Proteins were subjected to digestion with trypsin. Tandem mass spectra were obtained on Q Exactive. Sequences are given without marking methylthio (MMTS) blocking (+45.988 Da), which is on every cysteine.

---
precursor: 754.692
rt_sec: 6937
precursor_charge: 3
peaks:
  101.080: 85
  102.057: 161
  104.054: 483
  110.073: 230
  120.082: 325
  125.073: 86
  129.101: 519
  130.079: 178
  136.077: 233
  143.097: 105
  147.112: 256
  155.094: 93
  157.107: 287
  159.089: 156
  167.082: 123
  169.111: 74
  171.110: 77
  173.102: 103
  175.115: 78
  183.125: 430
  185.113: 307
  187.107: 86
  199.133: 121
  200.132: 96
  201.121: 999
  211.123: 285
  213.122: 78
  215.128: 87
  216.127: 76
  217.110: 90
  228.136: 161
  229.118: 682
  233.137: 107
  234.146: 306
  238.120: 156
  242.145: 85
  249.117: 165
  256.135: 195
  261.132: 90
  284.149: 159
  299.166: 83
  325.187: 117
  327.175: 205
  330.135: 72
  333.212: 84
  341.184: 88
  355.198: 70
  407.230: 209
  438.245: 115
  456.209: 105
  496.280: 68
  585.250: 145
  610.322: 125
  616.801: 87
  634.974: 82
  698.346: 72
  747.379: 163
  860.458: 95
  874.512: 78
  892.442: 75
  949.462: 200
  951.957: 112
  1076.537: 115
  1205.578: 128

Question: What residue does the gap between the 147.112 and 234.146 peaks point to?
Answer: The gap comes to 87.034. The residue that fits is serine (S), residue mass 87.032.

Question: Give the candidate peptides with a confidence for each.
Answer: EVMPSAAEEIESEIHNYVSK (firm, 99%)

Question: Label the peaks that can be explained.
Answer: 104.054 imm. M, 110.073 imm. H, 129.101 y1-H2O, 136.077 imm. Y, 147.112 y1, 201.121 a2, 229.118 b2, 234.146 y2, 333.212 y3, 456.209 int PSAAE, 496.280 y4, 585.250 int PSAAEE, 610.322 y5, 634.974 y17^3, 747.379 y6, 860.458 y7, 951.957 y17^2, 1076.537 y9, 1205.578 y10